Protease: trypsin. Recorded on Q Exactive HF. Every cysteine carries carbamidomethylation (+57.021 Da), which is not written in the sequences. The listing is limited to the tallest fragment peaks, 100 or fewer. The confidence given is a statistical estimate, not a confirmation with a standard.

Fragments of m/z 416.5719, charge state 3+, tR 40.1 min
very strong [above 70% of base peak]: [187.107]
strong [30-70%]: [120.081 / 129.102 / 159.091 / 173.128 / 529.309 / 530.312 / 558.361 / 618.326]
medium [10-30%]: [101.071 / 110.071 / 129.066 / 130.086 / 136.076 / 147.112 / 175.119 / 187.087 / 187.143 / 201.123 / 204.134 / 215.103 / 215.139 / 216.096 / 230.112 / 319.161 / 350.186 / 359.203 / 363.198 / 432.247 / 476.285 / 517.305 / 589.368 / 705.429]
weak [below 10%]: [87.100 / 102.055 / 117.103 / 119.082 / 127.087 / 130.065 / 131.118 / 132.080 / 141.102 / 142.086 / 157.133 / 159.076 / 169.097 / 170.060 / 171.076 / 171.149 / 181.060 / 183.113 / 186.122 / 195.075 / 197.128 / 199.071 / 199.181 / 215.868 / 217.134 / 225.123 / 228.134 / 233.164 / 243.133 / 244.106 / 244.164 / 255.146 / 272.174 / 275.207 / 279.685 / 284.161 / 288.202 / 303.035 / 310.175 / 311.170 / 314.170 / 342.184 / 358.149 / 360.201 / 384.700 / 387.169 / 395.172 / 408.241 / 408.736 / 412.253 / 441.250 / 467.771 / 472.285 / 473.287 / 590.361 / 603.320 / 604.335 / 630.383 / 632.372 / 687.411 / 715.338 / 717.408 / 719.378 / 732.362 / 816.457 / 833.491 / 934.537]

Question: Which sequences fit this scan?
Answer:
  DVVTQFPSVKK | 0.99

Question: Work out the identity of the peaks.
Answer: 101.071 immonium Q | 120.081 immonium F | 129.102 y1-H2O | 130.086 y1-NH3 | 147.112 y1 | 187.107 a2 | 215.103 b2 | 275.207 y2 | 279.685 y5 2+ | 284.161 int. PSV | 314.170 b3 | 408.241 y7-H2O 2+ | 408.736 y7-NH3 2+ | 412.253 int. PSVK | 467.771 y8 2+ | 517.305 y9 2+ | 558.361 y5 | 687.411 y6-H2O | 705.429 y6 | 816.457 y7-NH3 | 833.491 y7 | 934.537 y8

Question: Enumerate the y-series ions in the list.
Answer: y1, y2, y5, y6, y7, y8 and y9.

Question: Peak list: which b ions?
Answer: b2 and b3.